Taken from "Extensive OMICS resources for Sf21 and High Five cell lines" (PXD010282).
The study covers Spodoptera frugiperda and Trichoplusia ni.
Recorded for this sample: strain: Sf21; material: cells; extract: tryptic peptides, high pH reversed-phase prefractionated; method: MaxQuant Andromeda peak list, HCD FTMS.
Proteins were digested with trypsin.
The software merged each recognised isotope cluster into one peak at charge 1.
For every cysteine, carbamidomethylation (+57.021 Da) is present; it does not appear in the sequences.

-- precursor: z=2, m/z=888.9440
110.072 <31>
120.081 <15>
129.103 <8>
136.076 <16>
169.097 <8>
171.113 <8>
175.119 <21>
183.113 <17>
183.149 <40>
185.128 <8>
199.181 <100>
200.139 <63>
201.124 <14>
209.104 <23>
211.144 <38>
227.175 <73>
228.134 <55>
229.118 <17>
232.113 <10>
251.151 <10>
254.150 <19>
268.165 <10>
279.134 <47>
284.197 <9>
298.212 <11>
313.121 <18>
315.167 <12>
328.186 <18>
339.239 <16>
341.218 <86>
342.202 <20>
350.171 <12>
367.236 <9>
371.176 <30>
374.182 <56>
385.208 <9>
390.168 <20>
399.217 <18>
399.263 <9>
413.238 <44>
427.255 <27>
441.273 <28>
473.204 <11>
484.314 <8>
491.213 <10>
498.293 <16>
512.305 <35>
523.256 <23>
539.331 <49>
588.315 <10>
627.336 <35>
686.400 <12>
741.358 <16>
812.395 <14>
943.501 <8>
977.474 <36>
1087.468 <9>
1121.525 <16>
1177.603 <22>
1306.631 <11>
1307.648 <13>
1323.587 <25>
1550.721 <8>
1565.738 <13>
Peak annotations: 110.072 (immonium H); 120.081 (immonium F); 136.076 (immonium Y); 199.181 (a2); 227.175 (b2); 315.167 (int(NLS)); 341.218 (b3); 374.182 (y3); 390.168 (int(PYE)); 491.213 (int(PYET)); 588.315 (y5); 741.358 (int(PYETLH)); 977.474 (y8); 1121.525 (y10); 1323.587 (y12); 1550.721 (y14)
Candidates: {"LINLSDGSPYETLHAF": 0.90}
Monoisotopic mass: 1775.8730 Da; Matched intensity: 35%; Cleavages seen: 7 of 15; Order taken from the database: S5-D6, G7-S8, P9-E11, T12-L13, H14-F16